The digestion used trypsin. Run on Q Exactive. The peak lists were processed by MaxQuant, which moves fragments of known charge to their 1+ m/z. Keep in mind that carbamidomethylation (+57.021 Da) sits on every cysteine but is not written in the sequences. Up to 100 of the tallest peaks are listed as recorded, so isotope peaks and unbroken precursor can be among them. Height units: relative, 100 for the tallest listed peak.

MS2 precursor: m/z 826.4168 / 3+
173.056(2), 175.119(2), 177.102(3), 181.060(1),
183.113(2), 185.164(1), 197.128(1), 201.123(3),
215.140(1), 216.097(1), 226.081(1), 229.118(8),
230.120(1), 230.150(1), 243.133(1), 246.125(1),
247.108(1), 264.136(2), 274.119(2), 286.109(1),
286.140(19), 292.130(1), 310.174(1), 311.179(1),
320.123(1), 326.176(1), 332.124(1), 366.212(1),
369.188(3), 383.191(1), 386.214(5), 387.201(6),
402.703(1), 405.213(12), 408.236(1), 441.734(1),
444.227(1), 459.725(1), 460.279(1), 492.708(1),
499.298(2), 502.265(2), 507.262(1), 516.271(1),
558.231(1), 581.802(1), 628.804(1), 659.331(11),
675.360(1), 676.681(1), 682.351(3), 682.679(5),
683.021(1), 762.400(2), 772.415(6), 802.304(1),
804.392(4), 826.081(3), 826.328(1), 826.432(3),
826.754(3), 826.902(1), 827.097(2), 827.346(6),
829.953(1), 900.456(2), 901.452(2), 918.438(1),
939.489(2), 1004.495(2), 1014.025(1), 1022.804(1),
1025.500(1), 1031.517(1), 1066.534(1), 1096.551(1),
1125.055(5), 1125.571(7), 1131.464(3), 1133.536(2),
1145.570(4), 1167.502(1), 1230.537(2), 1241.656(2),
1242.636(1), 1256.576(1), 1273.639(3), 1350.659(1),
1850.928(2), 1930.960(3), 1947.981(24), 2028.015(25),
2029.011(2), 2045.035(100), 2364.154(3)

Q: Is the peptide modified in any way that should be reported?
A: Modifications to report: none.

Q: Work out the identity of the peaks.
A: 175.12 -> y1 +R, 386.21 -> y3 +PN, 499.30 -> y4 +L, 659.33 -> y5 +C, 772.42 -> y6 +I, 1850.93 -> y16, 1947.98 -> y17 +P, 2045.04 -> y18 +P, 1096.55 -> y19(2+) +F, 1125.06 -> y20(2+) +G, 2364.15 -> y21 +D, 229.12 -> b2 +LD, 286.14 -> b3 +G, 369.19 -> y3-NH3, 1930.96 -> y17-NH3, 2028.02 -> y18-NH3, 1014.03 -> y18-H2O(2+), 901.45 -> b17-NH3(2+), 201.12 -> a2, 173.06 -> int(DG), 246.13 -> int(IC-CO), 274.12 -> int(IC), 320.12 -> int(DGF), 408.24 -> int(PPGR), 230.12 -> b2 iso1, 2029.01 -> y18-NH3 iso1

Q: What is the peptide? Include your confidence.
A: LDGFPPGRPSPDNLNQICLPNR
Reliability: confident

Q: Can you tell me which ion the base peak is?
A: What appears at m/z 2045.035 is y18, namely the last 18 residues (PPGRPSPDNLNQICLPNR), charge 1+.

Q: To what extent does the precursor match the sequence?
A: Computed m/z 826.4167, giving +0.2 ppm error.